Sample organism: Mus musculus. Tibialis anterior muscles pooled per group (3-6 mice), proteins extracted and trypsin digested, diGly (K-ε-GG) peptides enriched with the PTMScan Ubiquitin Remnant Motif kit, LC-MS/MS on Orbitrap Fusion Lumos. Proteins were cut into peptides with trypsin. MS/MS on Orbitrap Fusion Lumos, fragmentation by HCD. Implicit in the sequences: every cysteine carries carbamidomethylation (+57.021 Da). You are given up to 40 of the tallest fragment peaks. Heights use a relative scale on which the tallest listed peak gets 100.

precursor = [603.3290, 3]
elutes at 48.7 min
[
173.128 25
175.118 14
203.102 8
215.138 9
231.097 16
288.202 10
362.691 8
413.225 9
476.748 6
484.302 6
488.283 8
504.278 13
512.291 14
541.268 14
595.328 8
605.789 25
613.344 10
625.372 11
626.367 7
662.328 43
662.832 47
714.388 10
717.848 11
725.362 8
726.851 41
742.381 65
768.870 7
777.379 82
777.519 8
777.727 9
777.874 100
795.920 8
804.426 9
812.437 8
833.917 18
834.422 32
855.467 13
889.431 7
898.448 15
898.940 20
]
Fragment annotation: 812.44 = y7 | 625.37 = y11^2 | 804.43 = y14^2 +QDD | 795.92 = b14^2 | 173.13 = a2
Interpretation: SLQDDPKLVWSIHAAK
Chance of being right: 0.90
Mods: none
Elemental formula: C82H130N22O24
Monoisotopic mass: 1806.9628 Da
Mass error: +1.3 ppm
Share of listed intensity explained: 8%
Protein's organism: Mus musculus
Neutral mass: 1806.965 Da
Stretches of unproven order: S1-L2, Q3-D5, P6-V9, W10-A14, A15-K16
Likely co-fragmented peptide: QRQVTEITEIEEEYEISRR [z=4] - 175.12 = y1 | 413.23 = b3 | 512.29 = b4 | 742.38 = b6 | 855.47 = b7